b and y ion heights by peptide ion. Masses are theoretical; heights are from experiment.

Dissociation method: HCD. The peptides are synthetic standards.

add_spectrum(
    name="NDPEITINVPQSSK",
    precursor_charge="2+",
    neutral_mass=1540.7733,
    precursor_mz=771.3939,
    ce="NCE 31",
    peaks={147.113: (0.160, "y_1+"), 230.077: (0.104, "b_2+"), 234.145: (0.049, "y_2+"), 321.177: (0.096, "y_3+"), 327.130: (0.106, "b_3+"), 449.235: (0.086, "y_4+"), 456.173: (0.191, "b_4+"), 546.288: (1.000, "y_5+"), 569.257: (0.129, "b_5+"), 645.357: (0.139, "y_6+"), 656.859: (0.092, "y_12++"), 670.304: (0.072, "b_6+"), 759.400: (0.348, "y_7+"), 783.388: (0.033, "b_7+"), 872.484: (0.183, "y_8+"), 973.531: (0.626, "y_9+"), 996.500: (0.011, "b_9+"), 1086.615: (0.229, "y_10+"), 1215.658: (0.083, "y_11+"), 1221.611: (0.012, "b_11+"), 1308.643: (0.014, "b_12+"), 1312.711: (0.071, "y_12+")}
)

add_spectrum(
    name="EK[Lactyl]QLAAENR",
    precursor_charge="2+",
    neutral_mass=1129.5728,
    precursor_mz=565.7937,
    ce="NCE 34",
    peaks={175.119: (0.137, "y_1+"), 280.643: (0.009, "y_5++"), 289.162: (0.311, "y_2+"), 330.166: (0.212, "b_2+"), 337.185: (0.003, "y_6++"), 401.214: (0.008, "y_7++"), 418.204: (0.183, "y_3+"), 458.225: (0.105, "b_3+"), 489.242: (0.578, "y_4+"), 501.272: (0.023, "y_8++"), 560.279: (1.000, "y_5+"), 571.309: (0.016, "b_4+"), 673.363: (0.819, "y_6+"), 801.421: (0.967, "y_7+"), 1001.537: (0.009, "y_8+")}
)

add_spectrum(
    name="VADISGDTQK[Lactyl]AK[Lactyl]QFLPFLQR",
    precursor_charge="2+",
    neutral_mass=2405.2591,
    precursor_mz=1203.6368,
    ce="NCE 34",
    peaks={171.113: (0.046, "b_2+"), 175.119: (0.109, "y_1+"), 286.140: (0.247, "b_3+"), 303.178: (0.105, "y_2+"), 399.224: (0.027, "b_4+"), 416.262: (0.085, "y_3+"), 486.256: (0.025, "b_5+"), 543.277: (0.008, "b_6+"), 563.330: (0.040, "y_4+"), 658.304: (0.020, "b_7+"), 660.377: (1.000, "y_10++"), 660.383: (1.000, "y_5+"), 759.352: (0.019, "b_8+"), 773.467: (0.193, "y_6+"), 887.411: (0.024, "b_9+"), 920.535: (0.181, "y_7+"), 1048.594: (0.231, "y_8+"), 1087.527: (0.020, "b_10+"), 1158.564: (0.021, "b_11+"), 1248.710: (0.217, "y_9+"), 1319.747: (0.273, "y_10+"), 1358.680: (0.011, "b_12+"), 1486.738: (0.009, "b_13+"), 1519.863: (0.142, "y_11+"), 1647.922: (0.048, "y_12+"), 1748.969: (0.047, "y_13+"), 1863.996: (0.017, "y_14+"), 1921.018: (0.034, "y_15+"), 1991.012: (0.007, "b_17+")}
)

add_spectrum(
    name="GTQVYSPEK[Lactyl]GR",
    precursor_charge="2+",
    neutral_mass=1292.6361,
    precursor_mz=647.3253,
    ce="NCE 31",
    peaks={159.076: (0.093, "b_2+"), 175.119: (0.263, "y_1+"), 232.140: (0.080, "y_2+"), 287.135: (0.598, "b_3+"), 329.680: (0.059, "y_5++"), 373.196: (0.075, "y_6++"), 386.203: (0.151, "b_4+"), 432.257: (0.168, "y_3+"), 454.727: (0.017, "y_7++"), 549.267: (0.050, "b_5+"), 561.299: (0.020, "y_4+"), 636.299: (0.017, "b_6+"), 658.352: (0.471, "y_5+"), 745.384: (0.742, "y_6+"), 862.394: (0.010, "b_8+"), 908.447: (1.000, "y_7+"), 1007.516: (0.390, "y_8+"), 1135.574: (0.014, "y_9+")}
)